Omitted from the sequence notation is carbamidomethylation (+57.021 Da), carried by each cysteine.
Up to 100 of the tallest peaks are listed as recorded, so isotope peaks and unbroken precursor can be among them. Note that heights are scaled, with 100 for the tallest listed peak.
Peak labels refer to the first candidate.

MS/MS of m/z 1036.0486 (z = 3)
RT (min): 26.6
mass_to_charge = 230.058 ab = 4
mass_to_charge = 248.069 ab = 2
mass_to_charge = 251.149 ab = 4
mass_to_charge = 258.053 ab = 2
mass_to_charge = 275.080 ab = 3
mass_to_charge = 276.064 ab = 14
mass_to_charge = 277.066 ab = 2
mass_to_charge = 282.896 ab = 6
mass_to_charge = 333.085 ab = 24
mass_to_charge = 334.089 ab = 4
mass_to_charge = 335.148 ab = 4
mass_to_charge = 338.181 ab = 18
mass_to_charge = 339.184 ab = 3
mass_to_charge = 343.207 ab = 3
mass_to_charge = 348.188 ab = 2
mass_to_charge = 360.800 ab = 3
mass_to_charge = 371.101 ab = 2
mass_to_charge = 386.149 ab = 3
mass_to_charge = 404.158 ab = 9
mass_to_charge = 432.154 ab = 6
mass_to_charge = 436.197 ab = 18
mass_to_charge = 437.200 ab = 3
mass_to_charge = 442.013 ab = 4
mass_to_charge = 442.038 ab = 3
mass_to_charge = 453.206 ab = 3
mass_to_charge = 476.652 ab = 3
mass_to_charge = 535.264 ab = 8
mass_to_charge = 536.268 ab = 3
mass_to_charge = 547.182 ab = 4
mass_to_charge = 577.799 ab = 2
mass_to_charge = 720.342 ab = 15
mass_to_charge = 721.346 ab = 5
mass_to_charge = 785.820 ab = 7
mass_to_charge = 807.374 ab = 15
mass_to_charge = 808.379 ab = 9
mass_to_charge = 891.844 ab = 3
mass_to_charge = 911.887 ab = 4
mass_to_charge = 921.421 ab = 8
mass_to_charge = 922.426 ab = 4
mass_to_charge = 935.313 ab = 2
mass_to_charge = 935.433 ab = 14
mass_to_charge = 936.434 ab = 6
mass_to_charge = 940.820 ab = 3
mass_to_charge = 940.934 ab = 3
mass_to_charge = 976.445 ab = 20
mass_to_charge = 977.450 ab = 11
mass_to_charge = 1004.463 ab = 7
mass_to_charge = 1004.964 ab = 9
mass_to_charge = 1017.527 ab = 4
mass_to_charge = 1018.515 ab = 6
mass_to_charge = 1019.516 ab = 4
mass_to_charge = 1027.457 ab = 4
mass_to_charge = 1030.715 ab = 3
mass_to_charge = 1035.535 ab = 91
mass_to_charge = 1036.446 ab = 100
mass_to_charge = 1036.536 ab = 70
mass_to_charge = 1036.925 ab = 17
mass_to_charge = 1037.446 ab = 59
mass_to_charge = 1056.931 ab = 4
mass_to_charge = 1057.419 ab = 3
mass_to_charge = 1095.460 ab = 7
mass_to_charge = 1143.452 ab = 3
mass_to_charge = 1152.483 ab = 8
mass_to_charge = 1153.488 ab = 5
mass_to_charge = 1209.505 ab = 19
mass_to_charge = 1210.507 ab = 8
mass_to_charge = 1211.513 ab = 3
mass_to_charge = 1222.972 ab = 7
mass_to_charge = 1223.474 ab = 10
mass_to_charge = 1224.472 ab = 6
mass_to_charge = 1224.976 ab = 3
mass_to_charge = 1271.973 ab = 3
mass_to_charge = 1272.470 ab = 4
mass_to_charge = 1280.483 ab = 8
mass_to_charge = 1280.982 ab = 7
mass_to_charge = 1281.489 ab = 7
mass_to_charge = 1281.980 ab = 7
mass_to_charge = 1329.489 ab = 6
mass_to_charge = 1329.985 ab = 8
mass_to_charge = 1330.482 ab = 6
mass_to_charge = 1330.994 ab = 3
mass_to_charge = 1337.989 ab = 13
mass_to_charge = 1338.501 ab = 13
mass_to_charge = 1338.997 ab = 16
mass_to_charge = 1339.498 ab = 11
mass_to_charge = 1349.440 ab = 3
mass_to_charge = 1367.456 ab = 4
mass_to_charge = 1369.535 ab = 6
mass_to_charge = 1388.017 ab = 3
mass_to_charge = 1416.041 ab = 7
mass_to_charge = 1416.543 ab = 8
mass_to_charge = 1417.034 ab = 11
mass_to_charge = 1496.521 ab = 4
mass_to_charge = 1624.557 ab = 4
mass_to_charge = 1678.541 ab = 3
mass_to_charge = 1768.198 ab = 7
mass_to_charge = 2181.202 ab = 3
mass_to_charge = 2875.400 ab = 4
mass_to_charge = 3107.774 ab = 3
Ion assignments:
y2 335.15
y3 436.20
y4 535.26
y6 720.34
y7 807.37
y8 935.43
y9 1095.46
y10 1152.48
y11 1209.51
y12 1369.54
y18(2+) 1056.93
y21(2+) 1222.97
y22(2+) 1280.48
y23(2+) 1337.99
y25(2+) 1416.04
b2 276.06
b3 333.09
b4 432.15
b5 547.18
y22-NH3(2+) 1271.97
y23-NH3(2+) 1329.49
b2-H2O 258.05
b12-NH3 1349.44
a2 248.07
a4 404.16
int NC 275.08
b2 13C 277.07
b3 13C 334.09
y3 13C 437.20
y4 13C 536.27
y6 13C 721.35
y7 13C 808.38
y8 13C 936.43
y10 13C 1153.49
y11 13C 1210.51
y11 13C2 1211.51
y21(2+) 13C 1223.47
y22-NH3(2+) 13C 1272.47
y22(2+) 13C 1280.98
y22(2+) 13C2 1281.49
y22(2+) 13C3 1281.98
y23-NH3(2+) 13C 1329.99
y23-NH3(2+) 13C2 1330.48
y23-NH3(2+) 13C3 1330.99
y23(2+) 13C 1338.50
y23(2+) 13C2 1339.00
y23(2+) 13C3 1339.50
y25(2+) 13C 1416.54
y25(2+) 13C2 1417.03
Likeliest peptide: CDGVDDCGDRTDEQNCGGCQSGQVTCR
Estimated probability: 99%
PTMs: only the fixed ones | Monoisotopic mass: 3105.1335 Da | Matched intensity: 41% | Protein: Suppressor of tumorigenicity 14 protein homolog (st14a, A0A671XMG9) | Location: 503-529 | Order not fixed by the main ion series: C1-D2, C7-D9, R10-N15, G22-Q23, C26-R27

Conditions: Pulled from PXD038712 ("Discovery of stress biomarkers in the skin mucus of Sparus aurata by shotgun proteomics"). The sample material stems from Sparus aurata. Sample details: material: skin mucus; treatment: hypoxia. Enzymatic digestion was performed using trypsin. Run on Q Exactive.